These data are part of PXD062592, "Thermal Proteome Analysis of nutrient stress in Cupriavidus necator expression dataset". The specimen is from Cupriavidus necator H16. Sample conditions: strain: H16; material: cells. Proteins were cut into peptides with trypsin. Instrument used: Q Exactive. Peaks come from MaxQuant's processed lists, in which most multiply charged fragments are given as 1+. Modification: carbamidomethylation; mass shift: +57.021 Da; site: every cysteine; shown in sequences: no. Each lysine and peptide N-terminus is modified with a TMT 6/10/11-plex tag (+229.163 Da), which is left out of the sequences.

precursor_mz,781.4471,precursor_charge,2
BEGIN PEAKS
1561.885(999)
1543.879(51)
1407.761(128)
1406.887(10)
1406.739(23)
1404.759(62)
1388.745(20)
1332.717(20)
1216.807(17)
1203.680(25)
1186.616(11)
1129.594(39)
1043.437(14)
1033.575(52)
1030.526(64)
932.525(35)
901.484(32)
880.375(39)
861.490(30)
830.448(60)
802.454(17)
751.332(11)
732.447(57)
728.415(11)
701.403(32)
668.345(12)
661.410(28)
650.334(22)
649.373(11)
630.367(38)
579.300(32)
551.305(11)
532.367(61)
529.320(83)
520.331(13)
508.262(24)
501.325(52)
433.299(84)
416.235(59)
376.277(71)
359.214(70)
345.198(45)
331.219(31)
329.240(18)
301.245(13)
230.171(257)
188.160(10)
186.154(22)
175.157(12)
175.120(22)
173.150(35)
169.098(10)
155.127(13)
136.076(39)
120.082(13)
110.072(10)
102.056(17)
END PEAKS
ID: EGITAEAEVGK
How sure: secure, 99%
Precursor error: +2.0 ppm
Backbone bonds with an ion: 10 of 10
From protein: Polyribonucleotide nucleotidyltransferase (pnp, Q0KCT4)
Order not fixed by the main ion series: none
Labelled peaks:
immonium E	102.056
tag ion	230.171
a1	331.219
b1	359.214
y1	376.277
b2	416.235
y2	433.299
a3	501.325
b3	529.320
y3	532.367
b4	630.367
y4	661.410
b5	701.403
y5	732.447
a6	802.454
b6	830.448
y6	861.490
b7	901.484
y7	932.525
b8	1030.526
y8	1033.575
b9	1129.594
b10	1186.616
y10	1203.680
parent	1561.885